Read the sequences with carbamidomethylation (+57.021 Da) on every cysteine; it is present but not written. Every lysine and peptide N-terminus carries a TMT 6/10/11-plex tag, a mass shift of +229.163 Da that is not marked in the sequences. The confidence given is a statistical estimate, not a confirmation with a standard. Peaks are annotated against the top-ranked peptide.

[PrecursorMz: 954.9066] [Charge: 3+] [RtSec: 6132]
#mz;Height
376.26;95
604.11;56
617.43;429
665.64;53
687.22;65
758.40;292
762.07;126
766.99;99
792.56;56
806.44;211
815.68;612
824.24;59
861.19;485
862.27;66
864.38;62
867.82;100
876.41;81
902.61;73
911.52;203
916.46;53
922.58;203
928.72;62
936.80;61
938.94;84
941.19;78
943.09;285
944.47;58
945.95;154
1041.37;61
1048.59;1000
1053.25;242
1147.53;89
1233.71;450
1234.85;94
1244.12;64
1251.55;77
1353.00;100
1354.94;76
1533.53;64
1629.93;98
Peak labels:
376.26 → y1 +K
758.40 → y5
766.99 → y13^2
1629.93 → y14 +P
815.68 → y14^2
876.41 → b6
1233.71 → b7 +K
617.43 → b7^2
911.52 → b13^2
1053.25 → b16^2 +SPV
902.61 → b13-H2O^2
945.95 → b14-H2O^2
806.44 → b11^2 or y14-H2O^2
1234.85 → b7 isotope
Matches:
#1 QQSFGVKPPPSPLSPVPSVVK (0.90)
Modified residues: only the fixed ones
Elemental formula: C125[13C]12H223N28[15N]3O34
Monoisotopic mass: 2861.6987 Da
Mass error: -0.3 ppm
Bond coverage: 6 of 20
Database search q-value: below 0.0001
Measured neutral mass: 2861.698 Da

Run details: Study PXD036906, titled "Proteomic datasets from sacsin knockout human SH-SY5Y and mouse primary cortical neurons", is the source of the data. Sample from Mus musculus. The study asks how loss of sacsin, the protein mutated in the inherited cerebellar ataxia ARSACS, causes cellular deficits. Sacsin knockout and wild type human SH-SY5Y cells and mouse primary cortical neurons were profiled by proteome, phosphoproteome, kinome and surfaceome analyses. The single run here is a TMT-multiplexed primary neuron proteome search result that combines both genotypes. Enzyme: trypsin. Fragmentation type: CID. Expect fragment mass errors of up to 0.5 m/z.